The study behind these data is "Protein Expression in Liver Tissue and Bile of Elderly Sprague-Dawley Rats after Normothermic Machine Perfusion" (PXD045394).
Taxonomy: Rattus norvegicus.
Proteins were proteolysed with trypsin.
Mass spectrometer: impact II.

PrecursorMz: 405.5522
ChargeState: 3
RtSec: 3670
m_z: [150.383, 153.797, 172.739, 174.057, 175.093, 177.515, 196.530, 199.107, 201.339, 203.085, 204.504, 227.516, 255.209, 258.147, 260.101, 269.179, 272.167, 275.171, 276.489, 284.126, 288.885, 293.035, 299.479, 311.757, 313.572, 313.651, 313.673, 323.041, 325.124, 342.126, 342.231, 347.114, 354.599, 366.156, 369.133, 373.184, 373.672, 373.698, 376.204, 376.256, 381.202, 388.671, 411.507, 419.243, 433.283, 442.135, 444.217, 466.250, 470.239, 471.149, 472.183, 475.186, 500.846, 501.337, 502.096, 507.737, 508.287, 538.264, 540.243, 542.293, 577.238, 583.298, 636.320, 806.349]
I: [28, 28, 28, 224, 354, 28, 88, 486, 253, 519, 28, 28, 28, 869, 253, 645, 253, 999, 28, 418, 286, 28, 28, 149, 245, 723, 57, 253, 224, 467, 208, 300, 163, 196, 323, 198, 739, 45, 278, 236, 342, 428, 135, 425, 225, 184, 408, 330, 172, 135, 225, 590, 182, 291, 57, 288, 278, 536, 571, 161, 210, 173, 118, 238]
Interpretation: AMGLPEDLIQK
Chance of being right: 0.95
Close rivals: none found
PTMs: none
Calculated mass: 1213.6377 Da
Intensity explained: 21%
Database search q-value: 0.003
Species: Rattus norvegicus
Measured neutral mass: 1213.635 Da
Residues whose order the peaks leave open: A1-M2, E6-D7, Q10-K11
Fragment matches:
a2: 175.093
b2: 203.085
y2-NH3: 258.147
b3: 260.101
y2: 275.171
b4: 373.184
b5: 470.239
y4: 501.337